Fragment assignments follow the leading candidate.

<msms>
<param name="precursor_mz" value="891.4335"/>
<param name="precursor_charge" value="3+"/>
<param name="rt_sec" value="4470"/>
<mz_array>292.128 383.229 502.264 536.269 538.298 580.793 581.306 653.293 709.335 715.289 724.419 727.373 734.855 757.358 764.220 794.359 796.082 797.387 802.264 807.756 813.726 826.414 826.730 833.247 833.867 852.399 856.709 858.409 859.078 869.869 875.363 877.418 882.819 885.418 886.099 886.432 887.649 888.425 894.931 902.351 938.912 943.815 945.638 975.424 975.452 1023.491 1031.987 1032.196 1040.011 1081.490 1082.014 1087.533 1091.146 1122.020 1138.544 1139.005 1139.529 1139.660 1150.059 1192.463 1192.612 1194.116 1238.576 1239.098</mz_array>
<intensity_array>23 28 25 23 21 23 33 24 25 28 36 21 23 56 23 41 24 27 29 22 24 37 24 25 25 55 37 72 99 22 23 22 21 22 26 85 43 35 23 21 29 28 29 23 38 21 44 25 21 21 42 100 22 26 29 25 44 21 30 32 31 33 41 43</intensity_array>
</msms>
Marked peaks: 580.79 [y10^2] | 894.93 [y15^2] | 1138.54 [y19^2] | 1238.58 [y21^2] | 858.41 [y22^3] | 724.42 [b7] | 885.42 [parent-H2O^3]
Best candidate: VPSIDVLC(cam)NEFHTPHDAAFFLSR
Confidence: 0.40
Also possible: other (0.60)
Observed mass: 2671.279 Da

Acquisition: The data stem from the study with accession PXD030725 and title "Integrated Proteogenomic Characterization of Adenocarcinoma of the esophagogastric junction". This sample is of Homo sapiens origin. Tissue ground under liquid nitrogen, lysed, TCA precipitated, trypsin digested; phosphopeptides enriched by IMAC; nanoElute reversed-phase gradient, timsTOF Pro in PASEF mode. Peptides were generated by digestion with trypsin.